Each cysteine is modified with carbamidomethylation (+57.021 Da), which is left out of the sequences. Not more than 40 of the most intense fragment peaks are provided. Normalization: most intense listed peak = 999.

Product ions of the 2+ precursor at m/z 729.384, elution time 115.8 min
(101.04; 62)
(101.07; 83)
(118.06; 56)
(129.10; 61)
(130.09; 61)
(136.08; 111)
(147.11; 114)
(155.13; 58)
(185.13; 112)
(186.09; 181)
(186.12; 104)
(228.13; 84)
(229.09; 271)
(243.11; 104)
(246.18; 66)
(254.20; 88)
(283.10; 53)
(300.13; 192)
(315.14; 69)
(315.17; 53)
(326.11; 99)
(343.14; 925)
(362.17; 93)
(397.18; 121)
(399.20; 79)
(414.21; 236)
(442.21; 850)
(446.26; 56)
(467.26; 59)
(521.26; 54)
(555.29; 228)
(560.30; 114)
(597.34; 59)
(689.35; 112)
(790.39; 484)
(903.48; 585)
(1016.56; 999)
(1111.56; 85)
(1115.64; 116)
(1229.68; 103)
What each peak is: 147.11 is y1; 246.18 is y2; 446.26 is y4; 560.30 is y5; 689.35 is y6; 790.39 is y7; 903.48 is y8; 1016.56 is y9; 1115.64 is y10; 1229.68 is y11; 101.04 is b1; 229.09 is b2; 343.14 is b3; 442.21 is b4; 555.29 is b5; 129.10 is y1-18; 130.09 is y1-17; 326.11 is b3-17; 315.14 is a3; 414.21 is a4; 186.09 is internal NA; 243.11 is internal QN; 101.07 is Imm-Q
Rank 1: [Carbamyl]-GQNVLLTENAEVK
Estimated probability: 99%
Next best: nothing close
Molecular formula: C61H104N18O23 | Calculated mass: 1456.7522 Da | Intensity explained: 80% | Cleavages seen: 11 of 12 | Order not shown by the fragments: A10-E11

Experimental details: Organism of origin: Homo sapiens. Conditions of this sample: material: cells; strain: 143B.TK- and its rho0 derivative (mixed); method: SILAC labelling, Q Exactive; silac mix: rho0 cells versus parental 143B.TK- cells. Digested with trypsin. Fragment ions were generated by HCD.